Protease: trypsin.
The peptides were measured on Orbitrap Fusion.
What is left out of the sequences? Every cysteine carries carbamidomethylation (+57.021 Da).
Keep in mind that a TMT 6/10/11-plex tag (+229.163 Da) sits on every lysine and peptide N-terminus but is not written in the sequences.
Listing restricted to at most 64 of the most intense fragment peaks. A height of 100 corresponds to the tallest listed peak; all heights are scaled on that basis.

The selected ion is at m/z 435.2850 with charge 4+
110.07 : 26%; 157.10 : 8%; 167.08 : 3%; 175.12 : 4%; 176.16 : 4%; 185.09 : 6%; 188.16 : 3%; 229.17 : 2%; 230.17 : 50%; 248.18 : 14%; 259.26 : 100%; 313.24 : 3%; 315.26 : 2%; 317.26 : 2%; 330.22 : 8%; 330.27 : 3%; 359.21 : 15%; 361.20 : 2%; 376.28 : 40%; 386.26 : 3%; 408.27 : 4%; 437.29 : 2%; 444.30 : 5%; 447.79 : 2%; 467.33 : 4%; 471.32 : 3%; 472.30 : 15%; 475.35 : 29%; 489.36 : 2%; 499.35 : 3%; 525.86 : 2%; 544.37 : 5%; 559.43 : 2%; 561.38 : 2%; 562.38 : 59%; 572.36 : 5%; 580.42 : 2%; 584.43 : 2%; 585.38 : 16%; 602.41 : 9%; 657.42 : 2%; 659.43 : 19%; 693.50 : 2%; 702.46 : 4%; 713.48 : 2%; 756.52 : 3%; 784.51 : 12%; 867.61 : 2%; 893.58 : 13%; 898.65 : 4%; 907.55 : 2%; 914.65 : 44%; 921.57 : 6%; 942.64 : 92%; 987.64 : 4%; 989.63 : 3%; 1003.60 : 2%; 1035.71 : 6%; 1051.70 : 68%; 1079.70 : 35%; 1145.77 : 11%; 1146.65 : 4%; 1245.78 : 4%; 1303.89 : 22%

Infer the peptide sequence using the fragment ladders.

Precursor m/z = 435.2850, charge = 4+, neutral mass = 1737.111 Da.

y series, C-terminal end first, starting from the mass of water plus a proton (19.018):
y1 376.28: +357.26 = K(+229.16)
y2 475.35: +99.07 = V
y3 562.38: +87.03 = S
y4 659.43: +97.05 = P
Final y -> MH+: 1078.69 = an open gap

Beginning at a proton (1.007), read the b ions from the N-terminus:
b1 359.21: +358.20 = E with the terminal +229.16
b2 472.30: +113.09 = L/I
b3 585.38: +113.08 = L/I
b4 942.64: +357.26 = K(+229.16)
b5 1079.70: +137.06 = H

EILKHPSVK is the matched peptide, and its calculated mass is 1737.112 Da. Note that the steps do not separate L from I.

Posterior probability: 99%
What each peak is: {"y1": 376.28, "y2": 475.35, "y3": 562.38, "y4": 659.43, "y4++": 330.22, "b1": 359.21, "b2": 472.30, "b3": 585.38, "b4": 942.64, "b5": 1079.70, "y3-H2O": 544.37, "b7-H2O": 1245.78, "a2": 444.30, "a4": 914.65, "a5": 1051.70, "int PS-CO": 157.10, "int PS-H2O": 167.08, "int PS": 185.09, "int ILK": 584.43, "immonium H": 110.07, "cleaved tag": 230.17}